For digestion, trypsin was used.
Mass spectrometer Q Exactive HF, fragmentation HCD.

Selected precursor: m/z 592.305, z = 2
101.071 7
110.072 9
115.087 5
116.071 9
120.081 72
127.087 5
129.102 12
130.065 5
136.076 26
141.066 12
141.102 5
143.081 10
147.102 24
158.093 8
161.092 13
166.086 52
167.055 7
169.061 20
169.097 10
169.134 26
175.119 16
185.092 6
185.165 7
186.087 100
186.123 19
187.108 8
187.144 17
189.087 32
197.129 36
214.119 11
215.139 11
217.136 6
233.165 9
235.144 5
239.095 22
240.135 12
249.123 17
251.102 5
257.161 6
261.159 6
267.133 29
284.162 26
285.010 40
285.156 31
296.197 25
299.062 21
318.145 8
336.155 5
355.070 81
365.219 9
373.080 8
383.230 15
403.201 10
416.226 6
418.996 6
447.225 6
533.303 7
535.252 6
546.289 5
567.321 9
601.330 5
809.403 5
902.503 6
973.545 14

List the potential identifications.
ANVYSPVVSTF
Est. probability: 0.99
Next best: none

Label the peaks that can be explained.
m/z 186.087: b2
m/z 120.081: immonium F
m/z 166.086: y1
m/z 285.156: b3
m/z 267.133: y2
m/z 136.076: immonium Y
m/z 284.162: internal SPV
m/z 296.197: internal PVV
m/z 169.061: b2-NH3
m/z 249.123: y2-H2O
m/z 383.230: internal SPVV
m/z 158.093: a2
m/z 447.225: internal VYSP
m/z 257.161: a3
m/z 535.252: b5
m/z 336.155: y3-H2O

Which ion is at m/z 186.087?
m/z 186.087 is b2: the first 2 residues (AN), charge 1+.

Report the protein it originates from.
Dynein alpha chain, flagellar outer arm (ODA11, Q39610), residues 4463 to 4473 (shared; other genes: 1).

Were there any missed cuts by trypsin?
None present.

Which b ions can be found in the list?
b2, b3 and b5.